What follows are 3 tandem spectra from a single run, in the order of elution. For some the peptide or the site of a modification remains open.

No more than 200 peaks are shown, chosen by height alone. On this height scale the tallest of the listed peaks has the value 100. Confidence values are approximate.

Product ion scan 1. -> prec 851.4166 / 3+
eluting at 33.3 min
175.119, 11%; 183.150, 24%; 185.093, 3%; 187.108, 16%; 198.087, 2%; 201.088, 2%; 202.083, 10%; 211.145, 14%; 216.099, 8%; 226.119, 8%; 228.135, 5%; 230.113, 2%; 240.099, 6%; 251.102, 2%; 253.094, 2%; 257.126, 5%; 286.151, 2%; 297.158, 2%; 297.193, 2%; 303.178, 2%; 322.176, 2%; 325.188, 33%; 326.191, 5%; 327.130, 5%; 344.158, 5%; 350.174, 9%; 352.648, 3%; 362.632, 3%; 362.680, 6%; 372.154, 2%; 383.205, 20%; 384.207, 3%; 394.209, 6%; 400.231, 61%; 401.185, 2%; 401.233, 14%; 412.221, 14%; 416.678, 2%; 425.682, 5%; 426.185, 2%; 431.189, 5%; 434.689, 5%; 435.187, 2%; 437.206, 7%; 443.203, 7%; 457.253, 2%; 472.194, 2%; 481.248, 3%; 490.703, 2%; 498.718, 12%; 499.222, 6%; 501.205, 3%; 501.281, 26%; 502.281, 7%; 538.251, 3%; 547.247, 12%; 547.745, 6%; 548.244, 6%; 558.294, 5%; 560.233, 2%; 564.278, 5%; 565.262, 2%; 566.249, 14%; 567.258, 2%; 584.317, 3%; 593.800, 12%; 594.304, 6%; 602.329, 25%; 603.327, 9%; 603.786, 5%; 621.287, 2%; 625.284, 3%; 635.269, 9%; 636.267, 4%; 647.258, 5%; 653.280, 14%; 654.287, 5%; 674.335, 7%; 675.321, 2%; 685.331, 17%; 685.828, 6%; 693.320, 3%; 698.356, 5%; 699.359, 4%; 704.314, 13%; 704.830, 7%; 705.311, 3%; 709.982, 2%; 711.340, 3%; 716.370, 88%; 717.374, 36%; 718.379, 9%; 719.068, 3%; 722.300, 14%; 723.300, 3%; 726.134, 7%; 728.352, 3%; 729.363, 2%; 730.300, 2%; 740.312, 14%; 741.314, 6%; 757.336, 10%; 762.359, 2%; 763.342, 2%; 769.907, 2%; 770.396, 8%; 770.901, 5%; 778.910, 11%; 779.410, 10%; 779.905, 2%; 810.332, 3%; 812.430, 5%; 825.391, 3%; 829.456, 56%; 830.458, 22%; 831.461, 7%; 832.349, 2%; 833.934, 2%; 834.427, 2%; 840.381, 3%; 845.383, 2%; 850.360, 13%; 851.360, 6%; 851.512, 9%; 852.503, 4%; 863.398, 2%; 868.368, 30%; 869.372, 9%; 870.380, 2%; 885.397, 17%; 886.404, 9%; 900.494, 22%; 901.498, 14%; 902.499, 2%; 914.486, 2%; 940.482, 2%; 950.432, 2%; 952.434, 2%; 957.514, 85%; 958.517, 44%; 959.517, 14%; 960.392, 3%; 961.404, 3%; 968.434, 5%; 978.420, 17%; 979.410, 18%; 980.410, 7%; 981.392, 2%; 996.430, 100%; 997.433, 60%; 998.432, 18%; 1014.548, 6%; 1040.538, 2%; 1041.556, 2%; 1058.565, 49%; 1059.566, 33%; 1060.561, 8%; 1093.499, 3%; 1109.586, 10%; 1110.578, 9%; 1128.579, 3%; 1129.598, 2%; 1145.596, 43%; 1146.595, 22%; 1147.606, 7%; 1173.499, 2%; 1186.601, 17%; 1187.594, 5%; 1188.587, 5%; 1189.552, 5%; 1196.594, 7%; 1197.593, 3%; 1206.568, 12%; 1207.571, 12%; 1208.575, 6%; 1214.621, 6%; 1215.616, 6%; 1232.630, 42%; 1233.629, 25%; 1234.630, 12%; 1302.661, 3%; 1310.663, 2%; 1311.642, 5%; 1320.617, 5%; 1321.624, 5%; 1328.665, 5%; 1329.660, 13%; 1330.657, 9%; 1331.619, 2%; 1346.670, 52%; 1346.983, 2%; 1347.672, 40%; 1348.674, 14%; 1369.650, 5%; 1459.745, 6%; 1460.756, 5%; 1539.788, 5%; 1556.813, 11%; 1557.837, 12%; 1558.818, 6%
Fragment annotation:
175.119	y1
303.178	y2
400.231	y3
501.281	y4
602.329	y5
716.370	y6
829.456	y7
900.494	y8
957.514	y9
1058.565	y10
1145.596	y11
1232.630	y12
1346.670	y13
1459.745	y14
1556.813	y15
778.910	y15 2+
350.174	b2
437.206	b3
566.249	b4
653.280	b5
740.312	b6
868.368	b7
434.689	b7 2+
996.430	b8
498.718	b8 2+
547.247	b9 2+
1206.568	b10
603.786	b10 2+
1320.617	b11
1189.552	b22 2+
286.151	y2-NH3
383.205	y3-NH3
584.317	y5-H2O
698.356	y6-H2O
812.430	y7-NH3
940.482	y9-NH3
1128.579	y11-NH3
1214.621	y12-H2O
1328.665	y13-H2O
1539.788	y15-NH3
769.907	y15-H2O 2+
770.396	y15-NH3 2+
833.934	y16-H2O 2+
548.244	b4-H2O
635.269	b5-H2O
722.300	b6-H2O
425.682	b7-H2O 2+
978.420	b8-H2O
979.410	b8-NH3
322.176	a2
538.251	a4
625.284	a5
840.381	a7
968.434	a8
183.150	internal PL-CO
198.087	internal SQ-H2O
202.083	internal NS
211.145	internal PL
216.099	internal SQ
226.119	internal QP
228.135	internal LN
230.113	internal TGA
251.102	internal YS
257.126	internal QQ
325.188	internal PLN
344.158	internal SQQ
412.221	internal PLNS
431.189	internal SSQQ
326.191	internal PLN iso1
384.207	y3-NH3 iso1
401.233	y3 iso1
426.185	b7-H2O 2+ iso1
435.187	b7 2+ iso1
499.222	b8 2+ iso1
502.281	y4 iso1
547.745	b9 2+ iso1
603.327	y5 iso1
636.267	b5-H2O iso1
654.287	b5 iso1
699.359	y6-H2O iso1
717.374	y6 iso1
718.379	y6 iso2
723.300	b6-H2O iso1
741.314	b6 iso1
770.901	y15-NH3 2+ iso1
779.410	y15 2+ iso1
779.905	y15 2+ iso2
830.458	y7 iso1
831.461	y7 iso2
869.372	b7 iso1
870.380	b7 iso2
901.498	y8 iso1
902.499	y8 iso2
958.517	y9 iso1
959.517	y9 iso2
980.410	b8-NH3 iso1
997.433	b8 iso1
998.432	b8 iso2
1059.566	y10 iso1
1060.561	y10 iso2
1146.595	y11 iso1
1147.606	y11 iso2
1207.571	b10 iso1
1208.575	b10 iso2
1215.616	y12-H2O iso1
1233.629	y12 iso1
1234.630	y12 iso2
1321.624	b11 iso1
1347.672	y13 iso1
1348.674	y13 iso2
1460.756	y14 iso1
Call: K[+58.0055]YSESSQQPLNSSTGAINTTPQR (prob. 0.70)

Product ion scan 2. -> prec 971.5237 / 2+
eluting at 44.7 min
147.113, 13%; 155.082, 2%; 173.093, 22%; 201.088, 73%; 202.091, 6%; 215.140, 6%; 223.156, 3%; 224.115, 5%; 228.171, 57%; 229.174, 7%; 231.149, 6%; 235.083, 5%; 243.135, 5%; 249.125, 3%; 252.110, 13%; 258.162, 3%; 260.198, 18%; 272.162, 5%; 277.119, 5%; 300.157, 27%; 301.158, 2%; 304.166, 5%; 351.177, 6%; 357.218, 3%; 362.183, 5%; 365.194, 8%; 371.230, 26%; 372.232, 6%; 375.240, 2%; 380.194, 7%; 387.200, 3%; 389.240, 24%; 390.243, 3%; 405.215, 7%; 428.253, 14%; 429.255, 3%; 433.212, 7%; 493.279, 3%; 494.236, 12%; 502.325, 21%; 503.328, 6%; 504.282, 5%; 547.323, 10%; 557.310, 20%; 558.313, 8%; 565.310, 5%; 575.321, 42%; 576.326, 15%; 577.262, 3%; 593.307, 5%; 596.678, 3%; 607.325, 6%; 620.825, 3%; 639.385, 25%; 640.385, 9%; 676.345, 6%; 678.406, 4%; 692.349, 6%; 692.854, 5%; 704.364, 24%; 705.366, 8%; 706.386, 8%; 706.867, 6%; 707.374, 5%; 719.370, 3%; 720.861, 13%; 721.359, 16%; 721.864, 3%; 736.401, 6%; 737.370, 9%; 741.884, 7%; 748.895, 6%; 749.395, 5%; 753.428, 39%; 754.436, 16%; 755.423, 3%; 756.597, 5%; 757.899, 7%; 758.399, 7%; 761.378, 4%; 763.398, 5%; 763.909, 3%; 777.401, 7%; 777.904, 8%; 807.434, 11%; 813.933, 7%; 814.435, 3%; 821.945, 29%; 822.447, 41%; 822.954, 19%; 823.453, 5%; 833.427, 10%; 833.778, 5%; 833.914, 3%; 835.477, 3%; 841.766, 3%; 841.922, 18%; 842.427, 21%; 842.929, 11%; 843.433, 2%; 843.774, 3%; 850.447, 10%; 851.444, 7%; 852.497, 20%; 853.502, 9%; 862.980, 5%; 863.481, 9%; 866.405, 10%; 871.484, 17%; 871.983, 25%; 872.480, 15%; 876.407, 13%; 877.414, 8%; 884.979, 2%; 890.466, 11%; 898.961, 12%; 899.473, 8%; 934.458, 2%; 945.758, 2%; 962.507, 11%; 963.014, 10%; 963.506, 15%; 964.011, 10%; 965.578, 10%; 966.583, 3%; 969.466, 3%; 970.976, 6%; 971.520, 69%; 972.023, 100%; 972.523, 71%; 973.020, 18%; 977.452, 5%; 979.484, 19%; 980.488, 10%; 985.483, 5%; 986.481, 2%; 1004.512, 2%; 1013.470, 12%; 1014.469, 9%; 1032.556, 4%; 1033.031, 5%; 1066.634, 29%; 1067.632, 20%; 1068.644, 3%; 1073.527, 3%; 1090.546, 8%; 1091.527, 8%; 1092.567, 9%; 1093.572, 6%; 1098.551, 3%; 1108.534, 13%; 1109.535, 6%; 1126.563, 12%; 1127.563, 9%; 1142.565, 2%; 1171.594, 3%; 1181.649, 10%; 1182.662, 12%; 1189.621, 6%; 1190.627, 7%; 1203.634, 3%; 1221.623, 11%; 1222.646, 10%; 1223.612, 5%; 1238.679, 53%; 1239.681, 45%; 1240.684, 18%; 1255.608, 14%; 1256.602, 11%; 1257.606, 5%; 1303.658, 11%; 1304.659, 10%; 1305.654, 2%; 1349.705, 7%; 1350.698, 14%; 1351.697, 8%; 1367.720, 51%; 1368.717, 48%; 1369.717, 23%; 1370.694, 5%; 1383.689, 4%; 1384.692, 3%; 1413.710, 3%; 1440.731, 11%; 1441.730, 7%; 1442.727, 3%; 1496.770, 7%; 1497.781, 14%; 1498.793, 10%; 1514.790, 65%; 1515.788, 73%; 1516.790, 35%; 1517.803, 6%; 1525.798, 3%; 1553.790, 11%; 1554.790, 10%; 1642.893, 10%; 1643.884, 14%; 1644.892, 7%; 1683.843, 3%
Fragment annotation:
147.113	y1
260.198	y2
389.240	y3
502.325	y4
639.385	y5
753.428	y6
852.497	y7
965.578	y8
1066.634	y9
1181.649	y10
1238.679	y11
1367.720	y12
1514.790	y13
757.899	y13 2+
1642.893	y14
821.945	y14 2+
871.484	y15 2+
201.088	b2
300.157	b3
428.253	b4
575.321	b5
704.364	b6
876.407	b8
977.452	b9
1090.546	b10
1189.621	b11
1303.658	b12
720.861	b13 2+
1553.790	b14
777.401	b14 2+
841.922	b15 2+
371.230	y3-H2O
736.401	y6-NH3
835.477	y7-NH3
1349.705	y12-H2O
1350.698	y12-NH3
1496.770	y13-H2O
748.895	y13-H2O 2+
557.310	b5-H2O
1073.527	b10-NH3
1171.594	b11-H2O
173.093	a2
272.162	a3
547.323	a5
1525.798	a14
962.507	prec-H2O 2+
971.520	prec 2+
215.140	internal TL
224.115	internal NH-CO
228.171	internal VK
243.135	internal IE
249.125	internal FE-CO
252.110	internal NH
277.119	internal FE
351.177	internal VNH
357.218	internal EVK
362.183	internal HIE-H2O
365.194	internal NHI
375.240	internal VKF
380.194	internal HIE
405.215	internal KFE
493.279	internal HIEL
494.236	internal NHIE
504.282	internal EVKF
202.091	b2 iso1
229.174	internal VK iso1
301.158	b3 iso1
372.232	y3-H2O iso1
390.243	y3 iso1
429.255	b4 iso1
503.328	y4 iso1
558.313	b5-H2O iso1
576.326	b5 iso1
640.385	y5 iso1
705.366	b6 iso1
721.359	b13 2+ iso1
721.864	b13 2+ iso2
749.395	y13-H2O 2+ iso1
754.436	y6 iso1
758.399	y13 2+ iso1
777.904	b14 2+ iso1
822.447	y14 2+ iso1
822.954	y14 2+ iso2
823.453	y14 2+ iso3
842.427	b15 2+ iso1
842.929	b15 2+ iso2
843.433	b15 2+ iso3
853.502	y7 iso1
871.983	y15 2+ iso1
872.480	y15 2+ iso2
877.414	b8 iso1
963.014	prec-H2O 2+ iso1
966.583	y8 iso1
972.023	prec 2+ iso1
972.523	prec 2+ iso2
973.020	prec 2+ iso3
1067.632	y9 iso1
1068.644	y9 iso2
1182.662	y10 iso1
1190.627	b11 iso1
1239.681	y11 iso1
1240.684	y11 iso2
1304.659	b12 iso1
1305.654	b12 iso2
1351.697	y12-NH3 iso1
1368.717	y12 iso1
1369.717	y12 iso2
1515.788	y13 iso1
1516.790	y13 iso2
1517.803	y13 iso3
1554.790	b14 iso1
1643.884	y14 iso1
1644.892	y14 iso2
Call: AEVKFEGDTLVNHIELK (prob. 0.75)

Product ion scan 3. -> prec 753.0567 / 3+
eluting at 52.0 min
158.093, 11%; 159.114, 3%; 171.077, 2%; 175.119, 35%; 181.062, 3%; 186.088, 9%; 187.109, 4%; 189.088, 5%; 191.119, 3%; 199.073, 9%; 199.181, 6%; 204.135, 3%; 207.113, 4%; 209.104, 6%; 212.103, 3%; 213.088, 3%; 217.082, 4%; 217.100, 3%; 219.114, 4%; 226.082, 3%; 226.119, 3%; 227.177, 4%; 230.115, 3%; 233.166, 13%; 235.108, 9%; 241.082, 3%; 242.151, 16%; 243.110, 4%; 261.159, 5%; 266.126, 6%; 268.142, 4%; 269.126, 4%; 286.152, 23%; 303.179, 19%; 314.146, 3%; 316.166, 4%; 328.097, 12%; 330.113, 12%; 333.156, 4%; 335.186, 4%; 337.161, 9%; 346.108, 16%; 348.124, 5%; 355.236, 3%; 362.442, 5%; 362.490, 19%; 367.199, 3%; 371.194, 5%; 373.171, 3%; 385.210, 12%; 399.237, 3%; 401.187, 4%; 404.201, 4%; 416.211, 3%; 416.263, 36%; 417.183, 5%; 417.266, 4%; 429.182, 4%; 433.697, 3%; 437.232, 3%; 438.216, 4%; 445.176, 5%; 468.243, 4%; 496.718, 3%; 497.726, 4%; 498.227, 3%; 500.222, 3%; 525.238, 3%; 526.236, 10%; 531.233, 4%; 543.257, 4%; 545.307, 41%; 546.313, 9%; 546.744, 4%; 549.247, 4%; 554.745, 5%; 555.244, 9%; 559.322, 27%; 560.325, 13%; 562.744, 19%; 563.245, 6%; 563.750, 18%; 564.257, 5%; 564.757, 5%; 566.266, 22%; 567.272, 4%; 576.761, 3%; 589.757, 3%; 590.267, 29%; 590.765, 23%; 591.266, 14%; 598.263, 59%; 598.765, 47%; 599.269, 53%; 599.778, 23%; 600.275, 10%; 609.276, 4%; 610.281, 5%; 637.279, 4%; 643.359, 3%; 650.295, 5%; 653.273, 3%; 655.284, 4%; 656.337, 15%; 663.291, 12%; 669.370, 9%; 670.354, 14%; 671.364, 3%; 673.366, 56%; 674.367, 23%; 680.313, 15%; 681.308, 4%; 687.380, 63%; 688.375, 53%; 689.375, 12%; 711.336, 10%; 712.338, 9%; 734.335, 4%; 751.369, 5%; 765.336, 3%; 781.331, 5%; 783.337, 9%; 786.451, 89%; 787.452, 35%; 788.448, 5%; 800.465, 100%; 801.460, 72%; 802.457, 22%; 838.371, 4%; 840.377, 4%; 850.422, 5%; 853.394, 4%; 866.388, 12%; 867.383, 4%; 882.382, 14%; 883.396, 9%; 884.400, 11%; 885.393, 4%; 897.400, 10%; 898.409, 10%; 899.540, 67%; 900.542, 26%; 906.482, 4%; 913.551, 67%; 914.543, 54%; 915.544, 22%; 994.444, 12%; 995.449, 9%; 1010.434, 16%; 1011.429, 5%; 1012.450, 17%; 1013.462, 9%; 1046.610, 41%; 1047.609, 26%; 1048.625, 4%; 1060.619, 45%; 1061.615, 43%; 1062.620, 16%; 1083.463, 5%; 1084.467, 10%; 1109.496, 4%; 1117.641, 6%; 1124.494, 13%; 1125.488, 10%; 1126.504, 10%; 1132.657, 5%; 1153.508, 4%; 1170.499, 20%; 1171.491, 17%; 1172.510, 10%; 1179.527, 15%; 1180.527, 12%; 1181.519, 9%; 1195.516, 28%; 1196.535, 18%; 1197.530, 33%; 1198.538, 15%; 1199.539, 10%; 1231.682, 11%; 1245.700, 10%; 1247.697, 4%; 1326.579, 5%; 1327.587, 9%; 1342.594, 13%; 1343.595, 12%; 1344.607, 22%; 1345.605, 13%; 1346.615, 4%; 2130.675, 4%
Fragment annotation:
175.119	y1
303.179	y2
416.263	y3
559.322	y4
687.380	y5
800.465	y6
913.551	y7
1060.619	y8
1245.700	y10
217.082	b2
348.124	b3
655.284	b6
884.400	b8
1012.450	b9
1126.504	b10
1197.530	b11
1344.607	b12
158.093	y1-NH3
286.152	y2-NH3
399.237	y3-NH3
669.370	y5-H2O
670.354	y5-NH3
335.186	y5-H2O 2+
199.073	b2-H2O
330.113	b3-H2O
429.182	b4-H2O
500.222	b5-H2O
637.279	b6-H2O
765.336	b7-H2O
866.388	b8-H2O
433.697	b8-H2O 2+
994.444	b9-H2O
497.726	b9-H2O 2+
554.745	b10-H2O 2+
555.244	b10-NH3 2+
1179.527	b11-H2O
590.267	b11-H2O 2+
1327.587	b12-NH3
189.088	a2
186.088	internal NA
191.119	internal AF-CO
199.181	internal LL-CO
209.104	internal AH
212.103	internal QT-H2O
219.114	internal AF
227.177	internal LL
230.115	internal QT
233.166	internal FL-CO
242.151	internal LQ
243.110	internal QN
261.159	internal FL
266.126	internal HQ
314.146	internal QNA
333.156	internal NAF
337.161	internal AHQ
355.236	internal LLQ
367.199	internal LQE[+14.0157]-H2O
385.210	internal LQE[+14.0157]
417.266	y3 iso1
498.227	b9-H2O 2+ iso1
560.325	y4 iso1
590.765	b11-H2O 2+ iso1
591.266	b11-H2O 2+ iso2
995.449	b9-H2O iso1
1013.462	b9 iso1
1061.615	y8 iso1
1062.620	y8 iso2
1180.527	b11-H2O iso1
1198.538	b11 iso1
1199.539	b11 iso2
1345.605	b12 iso1
1346.615	b12 iso2
Call: ESMVAHQTQNAFLLQE[+14.0157]IQR (prob. 0.85)

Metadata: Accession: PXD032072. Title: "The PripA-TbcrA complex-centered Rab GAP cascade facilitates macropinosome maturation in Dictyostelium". Source species: Dictyostelium discoideum. The protein sample was treated with trypsin for digestion. Mass spectrometer Q Exactive, fragmentation HCD.